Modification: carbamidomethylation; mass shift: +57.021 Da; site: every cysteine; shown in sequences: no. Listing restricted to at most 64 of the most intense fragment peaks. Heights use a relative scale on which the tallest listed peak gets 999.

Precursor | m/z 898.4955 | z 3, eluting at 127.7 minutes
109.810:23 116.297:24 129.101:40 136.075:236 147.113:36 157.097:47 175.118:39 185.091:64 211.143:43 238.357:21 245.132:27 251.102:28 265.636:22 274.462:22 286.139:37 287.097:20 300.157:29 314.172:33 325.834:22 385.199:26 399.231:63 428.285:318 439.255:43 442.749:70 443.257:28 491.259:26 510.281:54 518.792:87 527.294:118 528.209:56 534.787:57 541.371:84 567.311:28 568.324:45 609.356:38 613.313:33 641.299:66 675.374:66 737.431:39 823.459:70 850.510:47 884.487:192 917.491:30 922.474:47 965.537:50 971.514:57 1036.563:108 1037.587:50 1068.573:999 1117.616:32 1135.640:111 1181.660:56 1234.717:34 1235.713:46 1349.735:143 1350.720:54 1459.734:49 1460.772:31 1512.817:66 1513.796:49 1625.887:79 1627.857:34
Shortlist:
1) NKGVQPLLDAVVDYLPSPMDIPAIK (firm, 99%)
Formula: C123H201N29O36S
Calculated mass: 2692.4510 Da
Precursor mass error: +5.1 ppm
Matched intensity: 85%
Order not shown by the fragments: N1-V4, P6-L7, P18-D20, P22-I24
Peak assignments: y1 +K (147.113), y4 +PAI (428.285), y5 +I (541.371), y8 +PMD (884.487), y8++ (442.749), y9 +S (971.514), y10 +P (1068.573), y10++ (534.787), y11 +L (1181.660), y13 +DY (1459.734), y17++ (922.474), b4 (399.231), b5 +Q (527.294), b7 +PL (737.431), b8 +L (850.510), b9 +D (965.537), b10 +A (1036.563), b10++ (518.792), b11 +V (1135.640), b11++ (568.324), b12 +V (1234.717), b13 +D (1349.735), b13++ (675.374), b14 +Y (1512.817), b15 +L (1625.887), y1-H2O (129.101), b10-NH3++ (510.281), b11-H2O (1117.616), b12-NH3++ (609.356), int GV (157.097), int PS (185.091), int PL (211.143), int DAV (286.139), int LDA (300.157), int VVD (314.172), int PLLD (439.255), int PSPMD (528.209), int PSPMDI (641.299), immonium Y (136.075), b12 M+1 (1235.713)

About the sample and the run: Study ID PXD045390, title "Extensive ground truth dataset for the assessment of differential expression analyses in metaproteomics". Protein cleavage by trypsin. The instrument in this experiment was Orbitrap Exploris 480; ions were fragmented by HCD.